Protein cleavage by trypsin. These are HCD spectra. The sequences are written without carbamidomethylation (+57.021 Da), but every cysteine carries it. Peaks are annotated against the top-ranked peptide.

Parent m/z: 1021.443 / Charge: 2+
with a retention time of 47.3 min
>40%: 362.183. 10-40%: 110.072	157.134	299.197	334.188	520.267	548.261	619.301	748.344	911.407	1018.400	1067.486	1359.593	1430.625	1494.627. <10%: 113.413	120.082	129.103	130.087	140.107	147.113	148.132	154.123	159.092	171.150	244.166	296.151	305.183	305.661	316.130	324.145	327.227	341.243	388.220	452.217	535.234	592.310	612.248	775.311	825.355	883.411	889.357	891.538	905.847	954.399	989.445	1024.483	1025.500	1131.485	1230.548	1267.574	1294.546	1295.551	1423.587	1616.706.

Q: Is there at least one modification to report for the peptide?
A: Yes, this peptide has cyclisation to pyroglutamate on the N-terminus and oxidation on M13.

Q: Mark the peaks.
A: 110.072 (imm H), 129.103 (y1-H2O), 130.087 (y1-NH3), 147.113 (y1), 159.092 (imm W), 296.151 (int. HW-CO), 305.183 (y3), 324.145 (int. HW), 334.188 (a3), 362.183 (b3), 388.220 (y4-CH4SO), 452.217 (y4), 520.267 (a4), 548.261 (b4), 612.248 (y5), 619.301 (b5), 748.344 (b6), 775.311 (y6), 825.355 (y7-CH4SO), 883.411 (a7), 889.357 (y7), 911.407 (b7), 954.399 (y8-CH4SO), 989.445 (prec-CH4SO(2+)), 1018.400 (y8), 1024.483 (b8), 1067.486 (y9-CH4SO), 1131.485 (y9), 1230.548 (y10-CH4SO), 1267.574 (b10), 1294.546 (y10), 1295.551 (y10 13C), 1359.593 (y11-CH4SO), 1423.587 (y11), 1430.625 (b11), 1494.627 (y12), 1616.706 (y13-CH4SO)

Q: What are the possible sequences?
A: [Gln->pyro-Glu]-QLHWAEYIENYCM[Oxidation]GTK (99%)

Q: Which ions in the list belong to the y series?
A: y1, y3, y4, y5, y6, y7, y8, y9, y10, y11 and y12.

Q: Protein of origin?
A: Fatty acyl-CoA reductase 1 (Far1, Q922J9), residues 427 to 442.

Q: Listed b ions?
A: b3, b4, b5, b6, b7, b8, b10 and b11.